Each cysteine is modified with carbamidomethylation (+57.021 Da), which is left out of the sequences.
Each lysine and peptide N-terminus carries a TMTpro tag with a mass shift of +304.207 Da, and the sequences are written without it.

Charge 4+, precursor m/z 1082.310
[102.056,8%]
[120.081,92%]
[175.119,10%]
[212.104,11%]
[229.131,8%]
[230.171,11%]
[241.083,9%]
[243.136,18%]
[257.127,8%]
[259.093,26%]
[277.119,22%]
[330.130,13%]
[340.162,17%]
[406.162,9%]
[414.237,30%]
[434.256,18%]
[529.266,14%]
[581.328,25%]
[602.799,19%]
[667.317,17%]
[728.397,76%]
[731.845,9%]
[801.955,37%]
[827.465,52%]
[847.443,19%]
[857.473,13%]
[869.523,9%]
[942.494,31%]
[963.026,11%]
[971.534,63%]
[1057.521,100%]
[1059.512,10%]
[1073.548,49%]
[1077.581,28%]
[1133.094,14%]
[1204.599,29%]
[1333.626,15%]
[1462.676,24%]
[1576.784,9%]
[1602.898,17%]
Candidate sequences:
#1 EFFVDDFEELLEVQQPDPNQPKPEGAQMLATR (highly likely)
Modifications: only the fixed ones
Calculated monoisotopic mass: 4325.1811 Da
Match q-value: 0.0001
Precursor neutral mass: 4325.211 Da
Stretches of unproven order: L10-Q15, P16-D17, P18-Q20, P21-K22, P23-E24, G25-T31
Annotation:
102.06,immonium E
120.08,immonium F
175.12,y1
212.10,internal-PN
229.13,internal-QQ-CO
241.08,internal-EE-H2O
243.14,internal-EL
257.13,internal-QQ
259.09,internal-EE
277.12,internal-FE
330.13,internal-VDD
340.16,internal-PNQ
406.16,internal-FEE
434.26,b1
581.33,b2
728.40,b3
801.96,y12(2+)
827.47,b4
847.44,y8
857.47,y13-NH3(2+)
869.52,internal-PNQPK
942.49,b5
963.03,y15-NH3(2+)
971.53,y15(2+)
1057.52,b6
1073.55,y10
1077.58,y17(2+)
1133.09,y18-NH3(2+)
1204.60,b7
1333.63,b8
1462.68,b9
1602.90,y12

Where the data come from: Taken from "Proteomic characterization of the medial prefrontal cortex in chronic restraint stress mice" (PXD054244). The biological material was derived from Mus musculus. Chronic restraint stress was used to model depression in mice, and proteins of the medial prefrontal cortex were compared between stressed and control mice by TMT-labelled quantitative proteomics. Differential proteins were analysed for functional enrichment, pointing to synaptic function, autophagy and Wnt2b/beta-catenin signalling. Sample conditions: material: medial prefrontal cortex. The protein sample was treated with trypsin for digestion. Spectrometer: Orbitrap Fusion Lumos.